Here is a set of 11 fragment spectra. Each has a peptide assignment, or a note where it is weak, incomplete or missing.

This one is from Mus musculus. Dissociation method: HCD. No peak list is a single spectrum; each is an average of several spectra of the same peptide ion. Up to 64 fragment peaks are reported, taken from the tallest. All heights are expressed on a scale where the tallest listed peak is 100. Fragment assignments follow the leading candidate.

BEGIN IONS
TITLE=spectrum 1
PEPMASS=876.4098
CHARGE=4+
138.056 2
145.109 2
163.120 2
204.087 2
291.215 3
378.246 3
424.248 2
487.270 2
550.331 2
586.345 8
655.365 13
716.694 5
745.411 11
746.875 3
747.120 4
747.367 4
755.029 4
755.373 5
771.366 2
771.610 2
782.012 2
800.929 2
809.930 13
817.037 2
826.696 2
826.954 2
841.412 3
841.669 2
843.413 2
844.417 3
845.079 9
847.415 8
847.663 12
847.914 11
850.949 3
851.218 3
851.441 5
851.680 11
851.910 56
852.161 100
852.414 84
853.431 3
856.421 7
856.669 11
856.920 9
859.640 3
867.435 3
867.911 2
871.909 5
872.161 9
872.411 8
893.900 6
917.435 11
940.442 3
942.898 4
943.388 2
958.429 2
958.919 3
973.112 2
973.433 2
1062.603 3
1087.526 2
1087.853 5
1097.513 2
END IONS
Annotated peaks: parent-H3PO4++++ M+1 at 852.161, parent-H3PO4++++ M+2 at 852.414, parent-H3PO4++++ at 851.910, y_14++ at 809.930, b_5-H3PO4 at 655.365, y_24+++ at 917.435, y_13++ at 745.411, parent-NH3++++ at 872.161, b_4 at 586.345, parent-NH3++++ M+1 at 872.411, b_15-H3PO4++ at 893.900, y_18+++ at 716.694, y_19+++ M+1 at 755.373, parent-H2O++++ at 871.909, y_19+++ at 755.029, b_15++ at 942.898, y_1 at 291.215, y_9 at 1062.603, y_2 at 378.246, b_16-H3PO4++ M+1 at 958.919, y_15++ at 867.435, b_15++ M+1 at 943.388, y_4 at 550.331, y_25+++ at 973.112, y_25+++ M+1 at 973.433, cleaved tag at 145.109, y_14-H2O++ at 800.929, b_16-H3PO4++ at 958.429
Candidate: (+144.10)-GLRDS(+79.97)PSSSEDREEDEPSSRPVTSQTASK(+144.10), 0.75; else (+144.10)-GLRDSPS(+79.97)SSEDREEDEPSSRPVTSQTASK(+144.10), 0.05
The peaks do not settle the modification site.

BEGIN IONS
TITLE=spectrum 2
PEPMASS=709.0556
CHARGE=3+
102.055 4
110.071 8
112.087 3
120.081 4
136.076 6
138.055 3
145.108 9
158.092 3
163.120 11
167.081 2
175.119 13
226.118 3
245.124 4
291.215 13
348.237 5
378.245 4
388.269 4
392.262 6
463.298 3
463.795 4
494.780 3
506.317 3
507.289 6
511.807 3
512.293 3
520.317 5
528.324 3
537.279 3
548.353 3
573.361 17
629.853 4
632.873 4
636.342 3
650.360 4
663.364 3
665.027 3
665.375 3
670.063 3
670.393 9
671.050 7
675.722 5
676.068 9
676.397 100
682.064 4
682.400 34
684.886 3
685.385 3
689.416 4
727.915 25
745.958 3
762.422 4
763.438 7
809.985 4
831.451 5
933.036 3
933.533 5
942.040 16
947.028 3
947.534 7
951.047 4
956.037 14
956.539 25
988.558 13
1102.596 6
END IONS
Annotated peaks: parent-H3PO4+++ at 676.397, y_12++ at 727.915, b_3-H3PO4 at 573.361, y_8 at 988.558, y_1 at 175.119, cleaved tag at 145.108, y_6 at 763.438, y_9 at 1102.596, b_7-H3PO4++ at 520.317, y_5 at 650.360, y_10++ at 629.853, y_13-H3PO4++ at 762.422, immonium F at 120.081, y_2-NH3 at 245.124, b_10-H3PO4++ at 689.416, b_9-H3PO4++ at 632.873, b_12-H3PO4++ at 809.985, immonium R-NH3 at 112.087, y_1-NH3 at 158.092, b_6++ at 512.293, internal PQ at 226.118, b_6-H3PO4++ at 463.298, y_4 at 537.279, b_11-H3PO4++ at 745.958, y_8++ at 494.780
Candidate: (+144.10)-SK(+144.10)S(+79.97)PVRNPQLIQFSR, 0.95
Formula: C85[13C]6H154N27[15N]2O27P
From protein: Meiosis regulator and mRNA stability factor 1 (Marf1, Q8BJ34)
Protein positions: 1081-1095
Residues whose order the peaks leave open: S1-S3, P4-V5, P8-Q9, Q12-S14

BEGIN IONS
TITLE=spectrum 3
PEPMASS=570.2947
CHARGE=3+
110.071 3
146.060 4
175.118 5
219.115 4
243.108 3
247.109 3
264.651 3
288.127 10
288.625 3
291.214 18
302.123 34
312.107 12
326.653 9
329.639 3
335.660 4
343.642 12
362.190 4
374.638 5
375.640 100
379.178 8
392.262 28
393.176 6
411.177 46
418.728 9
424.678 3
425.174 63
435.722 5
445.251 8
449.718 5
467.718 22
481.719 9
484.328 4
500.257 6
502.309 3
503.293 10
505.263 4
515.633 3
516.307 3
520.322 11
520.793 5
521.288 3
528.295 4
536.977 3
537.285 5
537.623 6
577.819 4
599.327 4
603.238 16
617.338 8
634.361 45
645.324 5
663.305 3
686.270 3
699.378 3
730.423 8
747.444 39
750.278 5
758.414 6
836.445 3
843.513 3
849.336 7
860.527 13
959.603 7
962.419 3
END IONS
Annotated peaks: b_5++ at 375.640, b_6++ at 425.174, y_4 at 634.361, y_5 at 747.444, b_4++ at 302.123, y_2 at 392.262, y_1 at 291.214, b_4 at 603.238, y_6 at 860.527, b_1 at 312.107, y_3 at 520.322, y_3-NH3 at 503.293, b_5-H3PO4++ at 326.653, b_7++ at 481.719, y_4-NH3 at 617.338, y_5-NH3 at 730.423, b_6 at 849.336, y_7 at 959.603, b_5 at 750.278, b_4-H3PO4 at 505.263, internal M(+15.99)V-CO at 219.115, internal M(+15.99)V at 247.109, b_7 at 962.419, immonium H at 110.071, y_6-NH3 at 843.513, y_3-H2O at 502.309, y_11++ at 699.378, b_5-CH4SO at 686.270, internal NQ at 243.108
Candidate: (+144.10)-S(+79.97)PGHM(+15.99)VILNQTK(+144.10), 0.99
Formula: C65[13C]6H122N19[15N]2O23PS
From protein: SAFB-like transcription modulator (Sltm, Q8CH25)
Protein positions: 552-563
Residues whose order the peaks leave open: P2-H4

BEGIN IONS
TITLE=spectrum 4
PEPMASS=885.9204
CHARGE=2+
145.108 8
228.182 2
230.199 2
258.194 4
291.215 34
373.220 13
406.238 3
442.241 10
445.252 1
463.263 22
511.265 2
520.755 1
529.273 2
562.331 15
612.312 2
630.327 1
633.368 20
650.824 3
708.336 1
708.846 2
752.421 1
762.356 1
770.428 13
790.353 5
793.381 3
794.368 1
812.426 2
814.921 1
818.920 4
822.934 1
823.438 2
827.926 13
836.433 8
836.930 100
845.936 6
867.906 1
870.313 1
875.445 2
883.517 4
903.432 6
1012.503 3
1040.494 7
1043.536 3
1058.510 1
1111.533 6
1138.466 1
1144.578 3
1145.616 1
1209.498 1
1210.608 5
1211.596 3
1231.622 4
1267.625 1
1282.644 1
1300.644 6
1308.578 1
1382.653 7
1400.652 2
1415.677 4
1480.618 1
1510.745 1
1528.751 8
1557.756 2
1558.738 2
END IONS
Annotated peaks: parent-H3PO4++ at 836.930, y_1 at 291.215, y_3 at 463.263, y_5 at 633.368, y_4 at 562.331, b_2 at 373.220, y_6 at 770.428, b_3-H3PO4 at 442.241, cleaved tag at 145.108, b_8-H3PO4 at 1040.494, b_12-H3PO4 at 1382.653, b_9-H3PO4 at 1111.533, b_7-H3PO4 at 903.432, y_11-H3PO4 at 1300.644, b_10-H3PO4 at 1210.608, b_6-H3PO4 at 790.353, y_12-H3PO4 at 1415.677, y_10 at 1231.622, b_1 at 258.194, y_7 at 883.517, b_10-H3PO4 M+1 at 1211.596, y_8 at 1043.536, y_2 at 406.238, y_11-H3PO4++ at 650.824, y_9 at 1144.578, b_4-H3PO4 at 529.273, a_1 at 230.199, y_12-H3PO4++ M+1 at 708.846, b_9 at 1209.498, y_12-H3PO4++ at 708.336, y_6-H2O at 752.421, b_8 at 1138.466, y_3-H2O at 445.252, b_10 at 1308.578, b_11-H3PO4 at 1267.625, b_6-H2O at 870.313, b_5-H3PO4 at 630.327, b_12 at 1480.618, b_8-H3PO4++ at 520.755
Candidate: (+144.10)-LDS(+79.97)STC(+57.02)LHAVGDK(+144.10), 0.80; else (+144.10)-LDSS(+79.97)TC(+57.02)LHAVGDK(+144.10), 0.15
The peaks do not settle the modification site.
From protein: Glutamine--fructose-6-phosphate aminotransferase [isomerizing] 2 (Gfpt2, Q9Z2Z9)
Protein positions: 242-254

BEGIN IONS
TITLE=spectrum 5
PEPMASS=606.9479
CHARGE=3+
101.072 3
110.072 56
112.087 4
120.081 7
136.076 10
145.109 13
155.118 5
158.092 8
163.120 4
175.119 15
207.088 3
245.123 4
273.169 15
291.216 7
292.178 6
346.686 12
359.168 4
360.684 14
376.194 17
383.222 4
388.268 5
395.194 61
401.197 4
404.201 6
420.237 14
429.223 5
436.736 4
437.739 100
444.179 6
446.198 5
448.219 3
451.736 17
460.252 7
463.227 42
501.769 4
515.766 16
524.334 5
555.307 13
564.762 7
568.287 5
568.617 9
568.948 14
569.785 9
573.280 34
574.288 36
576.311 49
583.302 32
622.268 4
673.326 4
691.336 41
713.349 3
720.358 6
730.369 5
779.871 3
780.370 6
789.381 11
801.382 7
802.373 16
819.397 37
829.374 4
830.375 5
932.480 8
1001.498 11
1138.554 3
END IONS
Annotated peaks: b_5-H3PO4++ at 395.194, immonium H at 110.072, y_6 at 576.311, y_5 at 463.227, y_7 at 691.336, y_8 at 819.397, parent-H3PO4+++ at 574.288, b_8-H3PO4++ at 573.280, b_3 at 583.302, b_6-H3PO4++ at 451.736, y_4 at 376.194, y_8-NH3 at 802.373, b_7-H3PO4++ at 515.766, y_1 at 175.119, b_1 at 273.169, b_4++ at 360.684, b_2 at 420.237, cleaved tag at 145.109, a_3 at 555.307, b_5-H3PO4 at 789.381, y_10-H3PO4 at 1001.498, immonium Y at 136.076, y_11-H3PO4++ at 569.785, y_1-NH3 at 158.092, y_9 at 932.480, y_8-H2O at 801.382, immonium F at 120.081, b_5++ at 444.179, b_4 at 720.358, y_5-NH3 at 446.198, y_2-NH3 at 245.123, y_8-H2O++ at 401.197, y_7-H2O at 673.326, b_8++ at 622.268, y_4-NH3 at 359.168, immonium R-NH3 at 112.087, immonium Q at 101.072, y_11-H3PO4 at 1138.554
Candidate: (+144.10)-QFYHS(+79.97)IQDLSGGSR, 0.99
Formula: C73[13C]3H116N22[15N]O27P
From protein: Serine/threonine-protein kinase A-Raf (Araf, P04627)
Protein positions: 153-166
Residues whose order the peaks leave open: G11-S13

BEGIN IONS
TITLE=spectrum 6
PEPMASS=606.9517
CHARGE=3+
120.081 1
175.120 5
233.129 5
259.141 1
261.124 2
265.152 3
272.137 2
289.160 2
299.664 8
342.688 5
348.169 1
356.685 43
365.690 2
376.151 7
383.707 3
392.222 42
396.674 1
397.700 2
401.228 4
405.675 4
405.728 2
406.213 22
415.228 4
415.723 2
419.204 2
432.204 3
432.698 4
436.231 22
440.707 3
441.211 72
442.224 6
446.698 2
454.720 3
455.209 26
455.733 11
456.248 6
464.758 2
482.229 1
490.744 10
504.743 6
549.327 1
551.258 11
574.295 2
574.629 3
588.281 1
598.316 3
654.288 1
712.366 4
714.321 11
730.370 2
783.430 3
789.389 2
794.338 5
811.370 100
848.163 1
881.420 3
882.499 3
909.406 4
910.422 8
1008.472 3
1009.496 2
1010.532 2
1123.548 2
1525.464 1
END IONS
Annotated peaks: y_6 at 811.370, b_5-H3PO4++ at 356.685, b_6++ at 455.209, b_6-H3PO4++ at 406.213, y_3 at 436.231, y_7++ at 455.733, y_5 at 714.321, y_4 at 551.258, b_4-H3PO4++ at 299.664, y_7 at 910.422, internal PYD at 376.151, b_7++ at 504.743, internal PY-CO at 233.129, y_1 at 175.120, y_6-NH3 at 794.338, b_6 at 909.406, b_5++ at 405.675, b_5-H3PO4 at 712.366, b_3++ at 265.152, b_7 at 1008.472, a_6 at 881.420, b_4-H3PO4 at 598.316, parent-H3PO4+++ M+1 at 574.629, y_2-NH3 at 272.137, y_8 at 1009.496, y_9 at 1123.548, b_6-NH3++ at 446.698, parent-H3PO4+++ at 574.295, internal PY at 261.124, y_2 at 289.160, y_3-NH3 at 419.204, b_5-H2O++ at 396.674, immonium F at 120.081
Candidate: (+144.10)-NRNS(+79.97)NVVPYDFNR, 0.99
Formula: C72[13C]3H116N24[15N]O26P
From protein: Receptor-type tyrosine-protein phosphatase C (Ptprc, P06800)
Protein positions: 961-973
Residues whose order the peaks leave open: N1-N3

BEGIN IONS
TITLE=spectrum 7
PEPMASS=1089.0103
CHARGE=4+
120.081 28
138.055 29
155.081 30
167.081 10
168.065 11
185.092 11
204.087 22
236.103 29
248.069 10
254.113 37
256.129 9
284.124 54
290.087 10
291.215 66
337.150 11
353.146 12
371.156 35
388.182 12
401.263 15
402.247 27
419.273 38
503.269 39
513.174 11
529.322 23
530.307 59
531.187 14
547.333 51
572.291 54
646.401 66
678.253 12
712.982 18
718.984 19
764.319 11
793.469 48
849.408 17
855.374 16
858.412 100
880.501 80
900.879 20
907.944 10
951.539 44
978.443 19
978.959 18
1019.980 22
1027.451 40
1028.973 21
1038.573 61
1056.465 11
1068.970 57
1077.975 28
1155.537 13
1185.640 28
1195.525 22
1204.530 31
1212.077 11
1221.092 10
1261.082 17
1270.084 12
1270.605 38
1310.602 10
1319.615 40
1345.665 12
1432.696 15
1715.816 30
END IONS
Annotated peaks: y_14++ at 858.412, y_6 at 880.501, y_4 at 646.401, y_1 at 291.215, y_8 at 1038.573, y_3-NH3 at 530.307, b_19-H2O++ at 1068.970, internal PGE at 284.124, b_4-H2O at 572.291, y_3 at 547.333, y_5 at 793.469, y_7 at 951.539, b_24++ at 1319.615, b_18++ at 1027.451, b_3 at 503.269, y_2 at 419.273, internal PGES at 371.156, b_22-H2O++ at 1204.530, internal PG at 155.081, y_14 at 1715.816, b_19++ at 1077.975, y_9 at 1185.640, immonium F at 120.081, y_2-NH3 at 402.247, y_3-H2O at 529.322, b_15++ at 900.879, b_19+++ at 718.984, y_14-H2O++ at 849.408, y_11 at 1432.696, y_2-H2O at 401.263, internal PGESC(+57.02) at 531.187, b_23++ at 1270.084, y_10 at 1345.665, internal PGESC(+57.02)F at 678.253, internal SP at 185.092, b_13++ at 764.319, internal SP-H2O at 167.081, b_24-H2O++ at 1310.602, y_15++ at 907.944, internal SC(+57.02) at 248.069, b_23-H3PO4++ at 1221.092, internal PTG at 256.129
Candidate: (+144.10)-SRDSPTGSSGS(+79.97)FHLC(+57.02)PGVTPSSIVPGESC(+57.02)FSASFVQQK(+144.10), 0.30; else (+144.10)-SRDS(+79.97)PTGSSGSFHLC(+57.02)PGVTPSSIVPGESC(+57.02)FSASFVQQK(+144.10), 0.30; else (+144.10)-SRDSPTGSS(+79.97)GSFHLC(+57.02)PGVTPSSIVPGESC(+57.02)FSASFVQQK(+144.10), 0.15; else (+144.10)-SRDSPTGS(+79.97)SGSFHLC(+57.02)PGVTPSSIVPGESC(+57.02)FSASFVQQK(+144.10), 0.10
The peaks do not settle the modification site.
From protein: Serine/arginine repetitive matrix protein 2 (Srrm2, Q8BTI8)
Protein positions: 990-1027

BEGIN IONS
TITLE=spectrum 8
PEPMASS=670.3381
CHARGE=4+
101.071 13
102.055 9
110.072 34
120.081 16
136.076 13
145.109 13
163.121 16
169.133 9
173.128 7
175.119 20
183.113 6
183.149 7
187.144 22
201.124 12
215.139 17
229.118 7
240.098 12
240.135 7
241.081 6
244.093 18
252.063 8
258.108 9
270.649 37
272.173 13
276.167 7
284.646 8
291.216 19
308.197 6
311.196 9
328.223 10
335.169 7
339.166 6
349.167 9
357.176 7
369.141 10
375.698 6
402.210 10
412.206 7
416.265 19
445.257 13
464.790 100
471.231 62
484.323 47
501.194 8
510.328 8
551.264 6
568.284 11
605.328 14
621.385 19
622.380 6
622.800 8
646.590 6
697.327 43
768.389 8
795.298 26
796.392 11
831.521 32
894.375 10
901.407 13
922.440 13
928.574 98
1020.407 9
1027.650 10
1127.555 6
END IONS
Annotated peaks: y_8++ at 464.790, y_8 at 928.574, b_4-H3PO4 at 471.231, y_4 at 484.323, b_6-H3PO4 at 697.327, immonium H at 110.072, y_7 at 831.521, b_6 at 795.298, y_1 at 175.119, y_7++ at 416.265, y_5 at 621.385, internal DQ at 244.093, cleaved tag at 145.109, internal PPLH at 445.257, immonium Q at 101.071, internal QE-H2O at 240.098, internal SL at 201.124, b_5-H3PO4 at 568.284, b_7-H3PO4 at 796.392, y_9 at 1027.650, b_7 at 894.375, b_3 at 402.210, immonium E at 102.055, internal QE at 258.108, b_9-H2O at 1020.407, y_5++ at 311.196, internal DQQE at 501.194, internal EV at 229.118, internal LDQ at 357.176, internal SL-CO at 173.128, y_5 M+1 at 622.380, internal PPL at 308.197, internal SL-H2O at 183.113
Candidate: (+144.10)-EGAS(+79.97)PEVGSLDQQEVPPLHPVIR, 0.99
Formula: C111[13C]3H185N31[15N]O40P
From protein: Thyroxine-binding globulin (Serpina7, P61939)
Protein positions: 367-389
Residues whose order the peaks leave open: E1-A3, S4-E6, G8-E14, P17-L18, P20-I22

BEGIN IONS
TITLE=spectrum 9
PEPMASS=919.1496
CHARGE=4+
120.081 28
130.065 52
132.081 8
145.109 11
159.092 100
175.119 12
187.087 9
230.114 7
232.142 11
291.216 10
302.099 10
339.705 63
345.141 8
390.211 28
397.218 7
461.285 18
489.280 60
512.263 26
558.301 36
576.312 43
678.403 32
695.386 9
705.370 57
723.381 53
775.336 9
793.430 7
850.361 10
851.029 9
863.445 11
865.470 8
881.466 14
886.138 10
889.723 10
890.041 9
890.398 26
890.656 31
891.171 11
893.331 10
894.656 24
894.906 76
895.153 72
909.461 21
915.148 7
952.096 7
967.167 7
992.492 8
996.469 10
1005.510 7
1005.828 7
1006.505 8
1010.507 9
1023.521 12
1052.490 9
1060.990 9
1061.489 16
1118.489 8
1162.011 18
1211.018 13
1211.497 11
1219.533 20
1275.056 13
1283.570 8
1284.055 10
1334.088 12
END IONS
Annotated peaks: immonium W at 159.092, parent-H3PO4++++ M+1 at 894.906, parent-H3PO4++++ M+2 at 895.153, y_5++ at 339.705, b_4 at 489.280, b_6-H2O at 705.370, b_6 at 723.381, b_5 at 576.312, b_5-H2O at 558.301, y_5 at 678.403, immonium F at 120.081, b_3 at 390.211, y_8++ at 512.263, parent-H3PO4++++ at 894.656, b_7 at 909.461, b_20-H3PO4++ at 1219.533, y_19-H3PO4++ at 1162.011, a_4 at 461.285, y_17-H3PO4++ M+1 at 1061.489, a_7 at 881.466, y_22-H3PO4++ at 1334.088, y_8 at 1023.521, y_1 at 175.119, cleaved tag at 145.109, b_1 at 232.142, y_16-H3PO4++ at 996.469, internal EDG at 302.099, y_17-H3PO4++ at 1060.990, b_8 at 1010.507, a_6 at 695.386, b_8-H2O at 992.492, internal TQD at 345.141, y_18-H3PO4++ at 1118.489, y_8-H2O M+1 at 1006.505, internal TQ at 230.114, y_6++ at 397.218, y_6 at 793.430, y_8-H2O at 1005.510
Candidate: (+144.10)-STGVSFWTQDSDENEQERQS(+79.97)DTEDGSSK(+144.10)R, 0.95
Formula: C140[13C]6H226N43[15N]2O64P
From protein: Protein phosphatase 1 regulatory subunit 12A (Ppp1r12a, Q9DBR7)
Protein positions: 851-879
Residues whose order the peaks leave open: T2-G3, Q9-D21, T22-E23, G25-K28

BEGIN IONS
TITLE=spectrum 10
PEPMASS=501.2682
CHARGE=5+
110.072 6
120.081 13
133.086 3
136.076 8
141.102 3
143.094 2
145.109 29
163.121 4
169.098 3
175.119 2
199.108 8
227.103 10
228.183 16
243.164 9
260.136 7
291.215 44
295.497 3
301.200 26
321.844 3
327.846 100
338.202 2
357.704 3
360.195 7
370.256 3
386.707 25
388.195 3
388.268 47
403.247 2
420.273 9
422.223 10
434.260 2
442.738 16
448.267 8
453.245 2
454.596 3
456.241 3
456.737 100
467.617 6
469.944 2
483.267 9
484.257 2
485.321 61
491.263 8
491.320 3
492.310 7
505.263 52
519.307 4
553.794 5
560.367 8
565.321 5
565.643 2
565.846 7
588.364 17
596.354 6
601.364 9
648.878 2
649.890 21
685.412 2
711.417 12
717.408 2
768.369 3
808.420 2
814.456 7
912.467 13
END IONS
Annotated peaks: b_7-H3PO4++ at 456.737, y_3 at 485.321, b_8-H3PO4++ at 505.263, y_2 at 388.268, y_1 at 291.215, cleaved tag at 145.109, b_5++ at 386.707, y_9++ at 649.890, internal PAFK(+144.10) at 588.364, immonium F at 120.081, b_7-H3PO4 at 912.467, y_5 at 711.417, b_6++ at 422.223, internal PE at 227.103, y_3++ at 243.164, b_3-H2O at 483.267, y_8++ at 601.364, internal FK(+144.10) at 420.273, internal PE-CO at 199.108, y_6++ at 492.310, internal PAFK(+144.10)PE at 814.456, b_1 at 260.136, y_7++ at 565.846, y_4-H2O at 596.354, b_9-H3PO4++ at 553.794, internal PA-CO at 141.102, internal PA at 169.098, y_2-H2O at 370.256, b_2 at 388.195, b_3-NH3 at 484.257, internal PPAFK(+144.10) at 685.412
Candidate: (+144.10)-DQLRDAS(+79.97)PPPAFK(+144.10)PEPPK(+144.10), 0.99
Formula: C102[13C]9H177N27[15N]3O33P
From protein: Tight junction protein 2 (Tjp2, Q9Z0U1)
Protein positions: 962-979
Residues whose order the peaks leave open: L3-D5, S7-P9, P14-E15

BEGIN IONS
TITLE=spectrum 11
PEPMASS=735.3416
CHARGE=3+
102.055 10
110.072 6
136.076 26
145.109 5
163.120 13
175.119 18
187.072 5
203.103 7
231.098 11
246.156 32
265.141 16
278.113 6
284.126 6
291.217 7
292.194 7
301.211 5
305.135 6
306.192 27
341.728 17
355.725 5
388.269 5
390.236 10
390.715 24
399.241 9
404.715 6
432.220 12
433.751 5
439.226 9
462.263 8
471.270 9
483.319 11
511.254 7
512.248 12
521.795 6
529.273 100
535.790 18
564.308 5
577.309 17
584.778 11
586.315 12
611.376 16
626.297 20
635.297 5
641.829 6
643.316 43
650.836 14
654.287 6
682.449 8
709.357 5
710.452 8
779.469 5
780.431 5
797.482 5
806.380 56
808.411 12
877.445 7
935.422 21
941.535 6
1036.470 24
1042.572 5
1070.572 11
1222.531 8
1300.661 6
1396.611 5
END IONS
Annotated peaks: y_5 at 529.273, y_7 at 806.380, y_6 at 643.316, y_2 at 246.156, b_4-H3PO4++ at 306.192, immonium Y at 136.076, y_9 at 1036.470, y_8 at 935.422, y_6-NH3 at 626.297, y_1 at 175.119, b_9-H3PO4++ at 535.790, y_5++ at 265.141, b_4-H3PO4 at 611.376, b_11-H3PO4++ at 650.836, b_10-H3PO4++ at 586.315, y_5-NH3 at 512.248, b_5 at 808.411, y_4 at 432.220, b_3-H3PO4 at 483.319, b_9++ at 584.778, internal ET at 231.098, b_9-H3PO4 at 1070.572, immonium E at 102.055, b_8-H3PO4++ at 471.270, b_6-H2O++ at 439.226, b_6-H3PO4++ at 399.241, y_11 at 1222.531, internal ET-CO at 203.103, b_6-H2O at 877.445, internal YN at 278.113, b_8-H3PO4 at 941.535, b_5++ at 404.715, internal PGE at 284.126, b_11-H3PO4 at 1300.661, b_6-H3PO4 at 797.482, internal GE at 187.072, b_5-H3PO4++ at 355.725, b_10++ at 635.297, b_4 at 709.357, b_1 at 301.211, cleaved tag at 145.109, y_13 at 1396.611, a_5 at 780.431
Candidate: (+144.10)-RIS(+79.97)QVSSGETEYNPGEAR, 0.99
Formula: C85[13C]3H143N27[15N]O36P
From protein: Neurobeachin-like protein 2 (Nbeal2, Q6ZQA0)
Protein positions: 2725-2742
Residues whose order the peaks leave open: I2-Q4, G8-E9, G15-E16